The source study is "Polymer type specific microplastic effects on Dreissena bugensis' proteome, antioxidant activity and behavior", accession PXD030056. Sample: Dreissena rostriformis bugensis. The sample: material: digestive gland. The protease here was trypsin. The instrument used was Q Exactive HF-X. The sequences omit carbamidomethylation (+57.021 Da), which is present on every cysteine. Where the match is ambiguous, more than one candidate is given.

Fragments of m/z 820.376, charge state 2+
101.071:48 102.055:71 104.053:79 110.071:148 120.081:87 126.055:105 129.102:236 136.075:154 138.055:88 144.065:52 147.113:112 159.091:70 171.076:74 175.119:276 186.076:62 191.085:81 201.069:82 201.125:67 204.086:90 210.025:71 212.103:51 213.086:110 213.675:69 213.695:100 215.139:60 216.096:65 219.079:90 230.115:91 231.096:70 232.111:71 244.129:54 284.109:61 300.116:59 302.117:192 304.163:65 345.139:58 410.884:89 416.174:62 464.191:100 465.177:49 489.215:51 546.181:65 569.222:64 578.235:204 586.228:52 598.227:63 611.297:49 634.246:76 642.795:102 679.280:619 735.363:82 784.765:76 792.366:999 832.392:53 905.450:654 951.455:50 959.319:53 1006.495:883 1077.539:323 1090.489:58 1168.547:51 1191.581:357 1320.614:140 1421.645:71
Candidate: MSTENATILTNCER - secure
Calculated mass: 1638.7342 Da
Intensity explained: 67%
Source protein: AAA+ ATPase domain-containing protein (DPMN_000577, A0A9D4MFM2)
Peaks accounted for: 102.055: E immonium; 104.053: M immonium; 175.119: y1; 191.085: a2; 201.069: b2-18; 213.086: int. TE-18; 215.139: int. TI; 216.096: int. TN; 219.079: b2; 231.096: int. TE; 302.117: b3-18; 304.163: y2; 345.139: int. TEN; 416.174: int. TENA; 464.191: y3; 489.215: int. LTNC; 546.181: b5-17; 578.235: y4; 634.246: b6; 679.280: y5; 792.366: y6; 905.450: y7; 1006.495: y8; 1077.539: y9; 1191.581: y10; 1320.614: y11; 1421.645: y12